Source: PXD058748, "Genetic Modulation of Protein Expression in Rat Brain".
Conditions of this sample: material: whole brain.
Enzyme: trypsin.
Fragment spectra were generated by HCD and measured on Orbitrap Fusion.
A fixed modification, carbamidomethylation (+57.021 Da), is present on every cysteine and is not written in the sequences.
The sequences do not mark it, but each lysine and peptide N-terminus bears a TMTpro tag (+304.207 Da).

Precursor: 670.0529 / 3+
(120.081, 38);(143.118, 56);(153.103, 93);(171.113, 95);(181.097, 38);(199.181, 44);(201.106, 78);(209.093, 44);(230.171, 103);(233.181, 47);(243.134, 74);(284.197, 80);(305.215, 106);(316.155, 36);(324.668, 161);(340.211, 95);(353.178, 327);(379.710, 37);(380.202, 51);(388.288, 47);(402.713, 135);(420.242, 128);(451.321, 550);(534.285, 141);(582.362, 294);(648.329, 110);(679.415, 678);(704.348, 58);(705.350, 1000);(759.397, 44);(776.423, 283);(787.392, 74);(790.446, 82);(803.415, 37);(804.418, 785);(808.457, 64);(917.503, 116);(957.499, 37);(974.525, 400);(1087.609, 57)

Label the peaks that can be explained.
- b4, 705.350
- b5, 804.418
- y3, 679.415
- y1, 451.321
- b7, 974.525
- y2, 582.362
- a5, 776.423
- b2, 534.285
- b1, 420.242
- b6, 917.503
- b3, 648.329
- whole tag, 305.215
- IG internal, 171.113
- y3^2, 340.211
- y4-18, 790.446
- IGL internal, 284.197
- LE internal, 243.134
- b5-17, 787.392
- y4, 808.457
- b8, 1087.609
- IG-28 internal, 143.118
- b7-17, 957.499

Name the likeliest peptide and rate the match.
* DNNGVIGLLEPMK (99%)

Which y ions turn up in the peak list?
y1, y2, y3 and y4.